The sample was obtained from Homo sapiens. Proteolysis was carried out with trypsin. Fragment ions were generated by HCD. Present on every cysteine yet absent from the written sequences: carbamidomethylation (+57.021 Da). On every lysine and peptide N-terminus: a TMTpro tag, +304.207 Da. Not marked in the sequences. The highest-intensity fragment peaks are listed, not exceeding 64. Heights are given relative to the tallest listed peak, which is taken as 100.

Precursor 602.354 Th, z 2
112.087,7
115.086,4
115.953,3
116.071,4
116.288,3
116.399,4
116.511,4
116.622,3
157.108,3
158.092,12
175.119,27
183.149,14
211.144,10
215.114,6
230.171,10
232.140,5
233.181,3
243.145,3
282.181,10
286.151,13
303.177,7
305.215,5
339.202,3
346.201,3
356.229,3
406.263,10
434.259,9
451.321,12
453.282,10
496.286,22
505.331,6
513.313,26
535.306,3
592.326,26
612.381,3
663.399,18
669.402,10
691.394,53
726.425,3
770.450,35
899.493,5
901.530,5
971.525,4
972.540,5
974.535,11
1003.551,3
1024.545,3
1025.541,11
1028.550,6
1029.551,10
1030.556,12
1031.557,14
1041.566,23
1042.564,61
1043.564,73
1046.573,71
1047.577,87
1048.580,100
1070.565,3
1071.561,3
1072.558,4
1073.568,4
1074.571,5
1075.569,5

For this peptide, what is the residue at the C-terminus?
The residue is arginine (R).

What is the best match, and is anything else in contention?
  ETGVPIAGR (confidence 99%)

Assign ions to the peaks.
691.394 (b4); 770.450 (y8); 175.119 (y1); 513.313 (y5); 592.326 (b3); 496.286 (y5-NH3); 663.399 (a4); 286.151 (y3-NH3); 158.092 (y1-NH3); 282.181 (PIA internal); 669.402 (y7); 406.263 (a1); 434.259 (b1); 303.177 (y3); 112.087 (immonium R-NH3); 215.114 (y2-NH3); 901.530 (b6); 305.215 (whole tag); 232.140 (y2); 339.202 (PIAG internal); 612.381 (y6); 157.108 (y1-H2O); 535.306 (b2)

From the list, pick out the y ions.
y1, y2, y3, y5, y6, y7 and y8.

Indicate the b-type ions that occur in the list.
b1, b2, b3, b4 and b6.